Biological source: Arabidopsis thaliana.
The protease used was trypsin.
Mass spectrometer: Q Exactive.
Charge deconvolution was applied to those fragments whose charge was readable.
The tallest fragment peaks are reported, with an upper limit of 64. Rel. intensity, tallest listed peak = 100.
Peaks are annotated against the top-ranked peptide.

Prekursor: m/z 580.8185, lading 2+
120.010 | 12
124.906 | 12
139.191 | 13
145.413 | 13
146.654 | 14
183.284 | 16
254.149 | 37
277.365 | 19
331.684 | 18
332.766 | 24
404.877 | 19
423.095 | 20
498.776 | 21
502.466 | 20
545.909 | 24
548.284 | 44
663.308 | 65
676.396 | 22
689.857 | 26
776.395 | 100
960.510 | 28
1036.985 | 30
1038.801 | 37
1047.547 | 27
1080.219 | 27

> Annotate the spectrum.
b(3)-H2O (254.149), y(4) (548.284), y(5) (663.308), y(6) (776.395), y(8) (960.510), y(9) (1047.547)

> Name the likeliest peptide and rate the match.
LSAIIDEFPR (0.99)

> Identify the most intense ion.
The peak at m/z 776.395 is y(6): the last 6 residues (IDEFPR), charge 1+.

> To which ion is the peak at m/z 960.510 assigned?
m/z 960.510 is due to y(8), that is, the last 8 residues (AIIDEFPR), charge 1+.

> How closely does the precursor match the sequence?
That is an error of -1.1 ppm, since the calculated m/z is 580.8191.

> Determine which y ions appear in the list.
y4, y5, y6, y8 and y9.